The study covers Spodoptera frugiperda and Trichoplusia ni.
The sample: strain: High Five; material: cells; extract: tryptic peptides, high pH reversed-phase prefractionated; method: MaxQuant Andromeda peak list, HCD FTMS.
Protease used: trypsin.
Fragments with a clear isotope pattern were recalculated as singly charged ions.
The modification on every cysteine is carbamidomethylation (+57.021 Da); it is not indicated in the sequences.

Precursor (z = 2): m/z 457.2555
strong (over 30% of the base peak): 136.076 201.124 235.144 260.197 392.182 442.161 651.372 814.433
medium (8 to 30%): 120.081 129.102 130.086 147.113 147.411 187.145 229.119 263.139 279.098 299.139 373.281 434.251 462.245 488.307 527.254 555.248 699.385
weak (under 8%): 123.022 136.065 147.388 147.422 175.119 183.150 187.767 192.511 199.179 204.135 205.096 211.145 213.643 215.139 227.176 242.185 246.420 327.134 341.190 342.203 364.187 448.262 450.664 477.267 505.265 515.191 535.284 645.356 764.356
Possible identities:
  VYYDLLK, 95%
Elemental formula: C45H68N8O12; Error: +0.9 ppm; Cleavages seen: 6 of 6; Neutral mass: 912.496 Da; Order taken from the database: none
Peak assignments:
ion	m/z
y1	147.11
y2	260.20
y3	373.28
y4	488.31
y5	651.37
y6	814.43
b2	263.14
y1-18	129.10
y1-17	130.09
y2-18	242.19
a2	235.14
int(LL-28)	199.18
int(DL-28)	201.12
int(LL)	227.18
int(DL)	229.12
int(YD)	279.10
int(YY-28)	299.14
int(YY)	327.13
int(DLL)	342.20
int(YDL)	392.18
int(YYD)	442.16
int(YDLL)	505.27
int(YYDL)	555.25
imm(Y)	136.08